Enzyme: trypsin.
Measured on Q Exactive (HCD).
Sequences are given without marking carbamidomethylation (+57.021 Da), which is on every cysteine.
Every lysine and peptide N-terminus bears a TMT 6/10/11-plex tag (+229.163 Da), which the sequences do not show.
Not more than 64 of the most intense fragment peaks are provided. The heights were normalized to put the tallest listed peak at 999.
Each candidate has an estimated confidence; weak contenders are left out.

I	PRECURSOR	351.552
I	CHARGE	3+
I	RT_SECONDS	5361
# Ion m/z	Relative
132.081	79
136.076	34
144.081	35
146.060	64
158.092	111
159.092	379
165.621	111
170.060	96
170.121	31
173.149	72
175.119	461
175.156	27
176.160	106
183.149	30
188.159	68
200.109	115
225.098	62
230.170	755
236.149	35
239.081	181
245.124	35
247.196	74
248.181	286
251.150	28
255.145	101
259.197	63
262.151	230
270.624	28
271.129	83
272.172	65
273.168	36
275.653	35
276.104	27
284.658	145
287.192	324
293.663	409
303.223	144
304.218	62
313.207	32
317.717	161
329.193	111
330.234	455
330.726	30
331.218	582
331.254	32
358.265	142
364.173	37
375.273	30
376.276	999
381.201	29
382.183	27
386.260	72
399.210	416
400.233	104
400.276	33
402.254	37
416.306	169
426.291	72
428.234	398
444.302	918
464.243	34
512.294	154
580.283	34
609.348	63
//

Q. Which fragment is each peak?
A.
* 175.119 = y1 +R
* 262.151 = y2 +S
* 399.210 = y3 +H
* 200.109 = y3 2+
* 512.294 = y4 +L
* 609.348 = y5 +P
* 331.218 = b1 +T
* 444.302 = b2 +L
* 158.092 = y1-NH3
* 245.124 = y2-NH3
* 381.201 = y3-H2O
* 382.183 = y3-NH3
* 426.291 = b2-H2O
* 303.223 = a1
* 416.306 = a2
* 230.170 = tag ion

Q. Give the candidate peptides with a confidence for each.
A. TLPLHSR 99%

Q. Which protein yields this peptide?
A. Ubiquitin carboxyl-terminal hydrolase 54 (USP54, Q70EL1), residues 547 to 553.

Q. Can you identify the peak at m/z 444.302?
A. At m/z 444.302: b2, corresponding to the first 2 residues (TL), charge 1+.

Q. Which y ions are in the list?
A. y1, y2, y3, y4 and y5.